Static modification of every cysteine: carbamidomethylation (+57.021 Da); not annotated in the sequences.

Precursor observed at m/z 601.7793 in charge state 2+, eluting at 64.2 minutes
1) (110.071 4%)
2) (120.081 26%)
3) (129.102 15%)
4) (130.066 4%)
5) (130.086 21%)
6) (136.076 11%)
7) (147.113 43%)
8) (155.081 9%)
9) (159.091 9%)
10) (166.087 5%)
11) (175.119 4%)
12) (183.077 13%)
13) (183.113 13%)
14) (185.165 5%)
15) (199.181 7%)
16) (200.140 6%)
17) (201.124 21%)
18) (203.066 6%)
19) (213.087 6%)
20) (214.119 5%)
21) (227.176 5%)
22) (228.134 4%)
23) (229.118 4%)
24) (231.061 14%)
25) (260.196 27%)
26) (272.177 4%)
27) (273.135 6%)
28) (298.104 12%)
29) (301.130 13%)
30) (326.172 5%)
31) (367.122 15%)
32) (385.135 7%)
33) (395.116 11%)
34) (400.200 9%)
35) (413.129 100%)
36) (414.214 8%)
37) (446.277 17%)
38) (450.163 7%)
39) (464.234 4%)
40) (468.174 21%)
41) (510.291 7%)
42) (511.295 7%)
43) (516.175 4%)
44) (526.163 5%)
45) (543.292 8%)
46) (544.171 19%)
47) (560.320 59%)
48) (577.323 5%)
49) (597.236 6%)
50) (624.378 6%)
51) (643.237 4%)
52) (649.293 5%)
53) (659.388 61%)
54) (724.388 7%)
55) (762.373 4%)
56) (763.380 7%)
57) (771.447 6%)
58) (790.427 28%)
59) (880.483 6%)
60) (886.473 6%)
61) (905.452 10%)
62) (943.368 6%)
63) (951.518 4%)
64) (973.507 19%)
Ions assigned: [(147.113, "y1"), (260.196, "y2"), (446.277, "y3"), (560.320, "y4"), (659.388, "y5"), (790.427, "y6"), (905.452, "y7"), (183.077, "b2"), (298.104, "b3"), (413.129, "b4"), (544.171, "b5"), (643.237, "b6"), (943.368, "b8"), (129.102, "y1-H2O"), (130.086, "y1-NH3"), (543.292, "y4-NH3"), (395.116, "b4-H2O"), (526.163, "b5-H2O"), (155.081, "a2"), (385.135, "a4"), (516.175, "a5"), (203.066, "internal-DD-CO"), (214.119, "internal-VN"), (231.061, "internal-DD"), (273.135, "internal-NW-CO"), (301.130, "internal-NW"), (400.200, "internal-VNW"), (414.214, "internal-NWL"), (159.091, "imm W")]
Call: [Gln->pyro-Glu]-QADDMVNWLK (99%)
Molecular formula: C53H79N13O17S
Calculated monoisotopic mass: 1201.5438 Da
Mass error: +0.2 ppm
Explained intensity: 66%
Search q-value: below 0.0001
Residues whose order the peaks leave open: Q1-A2

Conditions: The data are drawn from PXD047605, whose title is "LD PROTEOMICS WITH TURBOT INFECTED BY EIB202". This one is from Scophthalmus maximus. enzyme=trypsin. Data were collected with HCD fragmentation on Q Exactive HF.